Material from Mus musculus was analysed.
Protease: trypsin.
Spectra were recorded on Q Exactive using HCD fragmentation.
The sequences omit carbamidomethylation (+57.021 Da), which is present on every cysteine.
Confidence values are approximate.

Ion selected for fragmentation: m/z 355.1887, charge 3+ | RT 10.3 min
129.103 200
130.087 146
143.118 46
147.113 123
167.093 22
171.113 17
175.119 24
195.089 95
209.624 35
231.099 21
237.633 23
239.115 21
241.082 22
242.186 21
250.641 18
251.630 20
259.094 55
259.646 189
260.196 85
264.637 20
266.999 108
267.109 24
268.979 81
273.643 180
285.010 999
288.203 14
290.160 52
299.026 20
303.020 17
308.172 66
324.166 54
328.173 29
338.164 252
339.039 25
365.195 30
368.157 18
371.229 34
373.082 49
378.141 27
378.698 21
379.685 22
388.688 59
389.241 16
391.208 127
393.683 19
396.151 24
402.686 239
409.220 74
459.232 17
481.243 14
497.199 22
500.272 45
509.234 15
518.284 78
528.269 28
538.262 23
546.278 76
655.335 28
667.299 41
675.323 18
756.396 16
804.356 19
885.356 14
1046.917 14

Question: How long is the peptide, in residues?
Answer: Residue count: 9.

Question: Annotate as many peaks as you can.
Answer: 147.113 y(1); 260.196 y(2); 389.241 y(3); 518.284 y(4); 259.646 y(4)^2; 655.335 y(5); 328.173 y(5)^2; 756.396 y(6); 378.698 y(6)^2; 195.089 b(2); 308.172 b(3); 409.220 b(4); 546.278 b(5); 273.643 b(5)^2; 675.323 b(6); 338.164 b(6)^2; 804.356 b(7); 402.686 b(7)^2; 459.232 b(8)^2; 129.103 y(1)-H2O; 130.087 y(1)-NH3; 242.186 y(2)-H2O; 371.229 y(3)-H2O; 500.272 y(4)-H2O; 250.641 y(4)-H2O^2; 290.160 b(3)-H2O; 391.208 b(4)-H2O; 528.269 b(5)-H2O; 264.637 b(5)-H2O^2; 393.683 b(7)-H2O^2; 167.093 a(2); 143.118 GL-CO internal; 171.113 GL internal; 231.099 EE-CO internal; 239.115 TH internal; 241.082 EE-H2O internal; 259.094 EE internal; 267.109 HE internal; 368.157 THE internal; 378.141 HEE-H2O internal; 396.151 HEE internal; 481.243 LTHE internal; 497.199 THEE internal; 509.234 HEEL internal

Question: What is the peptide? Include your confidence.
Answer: HGLTHEELK
Estimated probability: 0.99
Other candidates: nothing close

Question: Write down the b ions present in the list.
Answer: b2, b3, b4, b5, b6, b7 and b8.

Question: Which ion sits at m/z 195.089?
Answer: m/z 195.089 is b(2): the first 2 residues (HG), charge 1+.

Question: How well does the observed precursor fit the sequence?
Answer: Calculated m/z: 355.1892; error: -1.4 ppm.

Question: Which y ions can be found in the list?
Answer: y1, y2, y3, y4, y5 and y6.